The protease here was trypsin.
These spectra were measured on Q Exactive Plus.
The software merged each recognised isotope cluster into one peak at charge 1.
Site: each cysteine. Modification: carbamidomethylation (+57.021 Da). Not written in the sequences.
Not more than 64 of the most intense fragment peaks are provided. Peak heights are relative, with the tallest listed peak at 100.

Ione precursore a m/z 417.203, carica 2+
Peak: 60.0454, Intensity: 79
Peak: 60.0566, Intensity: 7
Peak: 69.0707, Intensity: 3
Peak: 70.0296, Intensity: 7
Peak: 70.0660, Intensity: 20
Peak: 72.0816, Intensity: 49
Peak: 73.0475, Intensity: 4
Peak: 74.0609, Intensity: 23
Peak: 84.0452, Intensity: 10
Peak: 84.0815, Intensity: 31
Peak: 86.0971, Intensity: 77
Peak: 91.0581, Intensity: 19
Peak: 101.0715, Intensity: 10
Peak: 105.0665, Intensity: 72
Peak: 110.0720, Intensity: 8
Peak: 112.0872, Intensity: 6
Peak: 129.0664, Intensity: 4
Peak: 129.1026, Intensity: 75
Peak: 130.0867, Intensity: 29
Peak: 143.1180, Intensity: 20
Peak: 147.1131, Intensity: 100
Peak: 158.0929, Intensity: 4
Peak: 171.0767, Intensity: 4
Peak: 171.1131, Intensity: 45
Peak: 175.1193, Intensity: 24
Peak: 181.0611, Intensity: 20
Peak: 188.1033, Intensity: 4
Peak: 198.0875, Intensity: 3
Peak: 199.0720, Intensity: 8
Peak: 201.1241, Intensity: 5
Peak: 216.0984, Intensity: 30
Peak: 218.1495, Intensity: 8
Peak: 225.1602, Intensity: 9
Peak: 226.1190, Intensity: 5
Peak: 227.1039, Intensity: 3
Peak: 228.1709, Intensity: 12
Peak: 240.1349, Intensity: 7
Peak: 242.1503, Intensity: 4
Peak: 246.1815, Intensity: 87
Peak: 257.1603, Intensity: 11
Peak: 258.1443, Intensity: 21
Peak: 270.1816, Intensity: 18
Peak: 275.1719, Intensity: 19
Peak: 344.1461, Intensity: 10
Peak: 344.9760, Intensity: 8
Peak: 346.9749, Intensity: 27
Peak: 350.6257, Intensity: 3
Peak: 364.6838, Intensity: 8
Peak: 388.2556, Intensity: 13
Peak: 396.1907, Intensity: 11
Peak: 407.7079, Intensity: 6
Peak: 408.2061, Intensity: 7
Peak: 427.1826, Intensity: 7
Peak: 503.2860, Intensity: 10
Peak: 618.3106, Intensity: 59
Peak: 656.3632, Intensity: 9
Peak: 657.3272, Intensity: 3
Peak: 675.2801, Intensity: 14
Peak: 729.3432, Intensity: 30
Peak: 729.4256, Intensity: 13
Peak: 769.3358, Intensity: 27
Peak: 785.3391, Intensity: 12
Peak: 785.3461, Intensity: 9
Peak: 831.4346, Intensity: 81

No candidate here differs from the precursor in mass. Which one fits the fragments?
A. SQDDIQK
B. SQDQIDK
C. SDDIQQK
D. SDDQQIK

It is A, SQDDIQK. The counts of b and y ions that match are 6 for A, 4 for B, 2 for C and 2 for D.

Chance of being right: 0.99
Peak assignments: 60.0454: a1+, 84.0452: imm Q-NH3, 84.0815: imm K-NH3, 86.0971: imm L/I, 101.0715: imm Q, 129.1026: y1-H2O+, 130.0867: y1-NH3+, 147.1131: y1+, 188.1033: a2+, 198.0875: b2-H2O+, 199.0720: b2-NH3+, 216.0984: b2+, 257.1603: y2-H2O+, 258.1443: y2-NH3+, 275.1719: y2+, 344.1461: int DDI, 364.6838: y6-H2O++, 388.2556: y3+, 503.2860: y4+, 618.3106: y5+, 729.3432: y6-NH3+